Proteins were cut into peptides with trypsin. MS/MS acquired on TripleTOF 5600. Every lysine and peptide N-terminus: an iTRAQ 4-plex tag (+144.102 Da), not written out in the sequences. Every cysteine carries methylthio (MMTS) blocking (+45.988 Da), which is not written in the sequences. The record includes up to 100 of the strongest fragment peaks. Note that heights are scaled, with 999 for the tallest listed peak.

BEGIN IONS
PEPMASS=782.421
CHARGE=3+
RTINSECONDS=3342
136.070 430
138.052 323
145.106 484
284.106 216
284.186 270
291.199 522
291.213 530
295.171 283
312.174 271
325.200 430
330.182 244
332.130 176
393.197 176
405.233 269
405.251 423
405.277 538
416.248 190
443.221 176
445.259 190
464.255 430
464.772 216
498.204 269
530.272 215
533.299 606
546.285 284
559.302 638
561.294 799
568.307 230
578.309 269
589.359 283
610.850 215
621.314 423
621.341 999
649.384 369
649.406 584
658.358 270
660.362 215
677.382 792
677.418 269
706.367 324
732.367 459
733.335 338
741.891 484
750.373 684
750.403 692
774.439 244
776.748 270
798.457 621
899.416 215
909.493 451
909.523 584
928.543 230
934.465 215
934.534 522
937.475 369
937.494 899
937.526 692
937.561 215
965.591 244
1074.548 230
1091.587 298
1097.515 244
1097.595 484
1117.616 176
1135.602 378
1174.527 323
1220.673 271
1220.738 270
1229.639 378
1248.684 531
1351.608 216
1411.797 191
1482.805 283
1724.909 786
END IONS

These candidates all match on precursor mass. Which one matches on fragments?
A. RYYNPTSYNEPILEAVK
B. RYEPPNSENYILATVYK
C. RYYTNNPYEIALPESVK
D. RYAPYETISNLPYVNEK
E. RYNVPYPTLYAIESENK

Result: E, RYNVPYPTLYAIESENK.

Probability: 99%
Peak identities:
mz,ion
291.213,y1 +K
405.251,y2 +N
621.341,y4 +SE
750.373,y5 +E
578.309,b3 +RYN
677.382,b4 +V
774.439,b5 +P
937.494,b6 +Y
1135.602,b8 +PT
568.307,b8 2+
1248.684,b9 +L
706.367,b10 2+ +Y
1482.805,b11 +A
741.891,b11 2+
1724.909,b13 +IE
732.367,y5-H2O
733.335,y5-NH3
561.294,b3-NH3
660.362,b4-NH3
559.302,b8-H2O 2+
649.384,a4
776.748,precursor-NH3 3+